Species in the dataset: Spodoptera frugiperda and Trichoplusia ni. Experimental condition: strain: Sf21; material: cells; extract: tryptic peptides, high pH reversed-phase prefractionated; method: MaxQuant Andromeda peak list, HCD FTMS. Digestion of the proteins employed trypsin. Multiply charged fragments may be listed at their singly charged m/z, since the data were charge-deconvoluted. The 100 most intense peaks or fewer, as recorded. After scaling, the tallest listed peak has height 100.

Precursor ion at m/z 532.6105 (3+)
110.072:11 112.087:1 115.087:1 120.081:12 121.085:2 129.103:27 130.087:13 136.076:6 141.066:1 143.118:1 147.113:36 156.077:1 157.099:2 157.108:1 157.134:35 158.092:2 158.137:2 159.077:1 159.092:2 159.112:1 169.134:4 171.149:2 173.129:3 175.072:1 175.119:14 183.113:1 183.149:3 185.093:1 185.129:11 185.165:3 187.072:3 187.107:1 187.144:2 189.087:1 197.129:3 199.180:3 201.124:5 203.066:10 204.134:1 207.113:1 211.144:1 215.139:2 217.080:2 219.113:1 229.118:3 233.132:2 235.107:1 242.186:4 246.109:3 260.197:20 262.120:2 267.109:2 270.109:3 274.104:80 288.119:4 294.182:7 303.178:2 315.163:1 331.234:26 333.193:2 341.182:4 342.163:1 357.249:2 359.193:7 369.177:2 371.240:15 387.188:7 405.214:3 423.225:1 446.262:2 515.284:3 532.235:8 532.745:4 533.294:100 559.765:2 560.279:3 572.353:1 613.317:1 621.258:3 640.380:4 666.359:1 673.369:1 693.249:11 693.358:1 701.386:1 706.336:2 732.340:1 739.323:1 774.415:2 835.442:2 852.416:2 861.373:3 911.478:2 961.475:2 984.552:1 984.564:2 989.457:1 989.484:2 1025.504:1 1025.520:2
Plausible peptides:
1. ALADTVNHTLHEFK (confidence 0.99)
Matched intensity: 30%
Bond coverage: 10 of 13
Measured neutral mass: 1594.810 Da
Order taken from the database: A1-L2, A3-D4, T5-V6
Matched peaks:
110.07  immonium H
120.08  immonium F
121.09  immonium F M+1
129.10  y1-H2O
130.09  y1-NH3
147.11  y1
157.13  a2
158.14  a2 M+1
185.13  b2
270.11  ADT-H2O internal
288.12  ADT internal
294.18  y2
387.19  ADTV internal
405.21  y3-H2O
423.23  y3
560.28  y4
613.32  y10(2+)
673.37  y5
774.42  y6
911.48  y7
1025.52  y8